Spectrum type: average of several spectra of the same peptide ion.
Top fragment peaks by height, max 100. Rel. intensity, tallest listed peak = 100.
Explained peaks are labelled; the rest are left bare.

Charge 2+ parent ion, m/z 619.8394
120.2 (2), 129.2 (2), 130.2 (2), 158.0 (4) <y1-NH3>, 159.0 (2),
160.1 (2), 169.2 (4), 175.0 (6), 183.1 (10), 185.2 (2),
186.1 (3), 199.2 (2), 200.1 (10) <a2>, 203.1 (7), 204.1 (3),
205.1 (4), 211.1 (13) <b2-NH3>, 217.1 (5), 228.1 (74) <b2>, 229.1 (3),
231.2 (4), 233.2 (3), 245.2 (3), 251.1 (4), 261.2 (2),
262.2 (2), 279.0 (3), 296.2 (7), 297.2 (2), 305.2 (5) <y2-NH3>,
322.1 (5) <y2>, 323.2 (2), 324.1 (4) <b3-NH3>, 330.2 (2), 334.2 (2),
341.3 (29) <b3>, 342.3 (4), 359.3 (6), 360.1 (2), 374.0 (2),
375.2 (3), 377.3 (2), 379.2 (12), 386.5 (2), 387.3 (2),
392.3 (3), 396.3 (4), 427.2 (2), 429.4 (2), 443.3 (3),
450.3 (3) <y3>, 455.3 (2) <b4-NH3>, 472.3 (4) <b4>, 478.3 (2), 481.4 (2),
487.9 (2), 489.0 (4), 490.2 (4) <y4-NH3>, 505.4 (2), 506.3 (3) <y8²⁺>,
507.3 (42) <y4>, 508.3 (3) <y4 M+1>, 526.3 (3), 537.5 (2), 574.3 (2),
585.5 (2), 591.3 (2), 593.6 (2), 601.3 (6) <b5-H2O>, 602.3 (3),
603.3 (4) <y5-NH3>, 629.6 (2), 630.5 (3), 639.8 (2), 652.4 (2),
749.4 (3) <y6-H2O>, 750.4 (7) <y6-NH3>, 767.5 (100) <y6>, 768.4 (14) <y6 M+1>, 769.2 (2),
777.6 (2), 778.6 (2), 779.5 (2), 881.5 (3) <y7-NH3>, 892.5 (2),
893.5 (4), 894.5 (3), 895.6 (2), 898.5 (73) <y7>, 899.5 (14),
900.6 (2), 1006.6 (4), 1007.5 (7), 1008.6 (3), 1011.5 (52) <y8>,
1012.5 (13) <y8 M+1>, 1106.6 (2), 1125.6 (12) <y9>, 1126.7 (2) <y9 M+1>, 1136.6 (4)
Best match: LNLMFLGQFR - secure
Mods: none | Monoisotopic mass: 1237.6641 Da

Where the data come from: The sample material stems from Escherichia coli. Tandem mass spectra were obtained by HCD. Expect fragment mass errors of up to 0.5 m/z.